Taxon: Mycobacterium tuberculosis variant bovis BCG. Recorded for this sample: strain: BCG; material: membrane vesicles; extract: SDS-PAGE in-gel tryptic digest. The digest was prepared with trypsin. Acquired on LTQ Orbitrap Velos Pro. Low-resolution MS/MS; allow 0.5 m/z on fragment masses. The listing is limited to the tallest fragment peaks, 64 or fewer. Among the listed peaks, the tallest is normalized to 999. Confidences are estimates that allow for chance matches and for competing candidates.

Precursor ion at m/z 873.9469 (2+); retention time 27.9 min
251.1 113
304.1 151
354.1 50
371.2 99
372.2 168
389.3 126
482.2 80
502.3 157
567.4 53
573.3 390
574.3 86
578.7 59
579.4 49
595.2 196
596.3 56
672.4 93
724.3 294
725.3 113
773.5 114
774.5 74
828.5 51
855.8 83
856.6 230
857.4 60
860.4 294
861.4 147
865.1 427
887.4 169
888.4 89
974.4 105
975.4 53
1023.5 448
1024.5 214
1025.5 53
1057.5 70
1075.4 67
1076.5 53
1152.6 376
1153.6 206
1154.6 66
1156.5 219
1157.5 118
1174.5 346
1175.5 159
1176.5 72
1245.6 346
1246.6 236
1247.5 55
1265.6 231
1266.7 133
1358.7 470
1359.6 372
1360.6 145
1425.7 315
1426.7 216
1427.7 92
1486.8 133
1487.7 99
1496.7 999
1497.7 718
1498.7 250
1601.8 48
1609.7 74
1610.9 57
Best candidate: HLAC[Carbamidomethyl]LEYSTVAIQNK - confident, 99%
Molecular formula: C76H123N21O24S; Calculated mass: 1745.8771 Da; Precursor error: +1.3 ppm; Protein match: Galactofuranosyltransferase GlfT2 (glfT2, O53585); Position in protein: 446-460; Measured neutral mass: 1745.879 Da
Ion assignments: 251.1 is b2, 304.1 is b3-H2O, 371.2 is y3-H2O, 372.2 is y3-NH3, 389.3 is y3, 482.2 is b4, 502.3 is y4, 567.4 is a5, 573.3 is y5, 574.3 is y5 isotope, 595.2 is b5, 596.3 is b5 isotope, 672.4 is y6, 724.3 is b6, 725.3 is b6 isotope, 773.5 is y7, 774.5 is y7 isotope, 860.4 is y8, 861.4 is y8 isotope, 865.1 is parent-H2O^2+, 887.4 is b7, 888.4 is b7 isotope, 974.4 is b8, 975.4 is b8 isotope, 1023.5 is y9, 1024.5 is y9 isotope, 1057.5 is b9-H2O, 1075.4 is b9, 1076.5 is b9 isotope, 1152.6 is y10, 1153.6 is y10 isotope, 1156.5 is b10-H2O, 1157.5 is b10-H2O isotope, 1174.5 is b10, 1175.5 is b10 isotope, 1245.6 is b11, 1246.6 is b11 isotope, 1265.6 is y11, 1266.7 is y11 isotope, 1358.7 is b12, 1359.6 is b12 isotope, 1425.7 is y12, 1426.7 is y12 isotope, 1486.8 is b13, 1487.7 is b13 isotope, 1496.7 is y13, 1497.7 is y13 isotope, 1609.7 is y14, 1610.9 is y14 isotope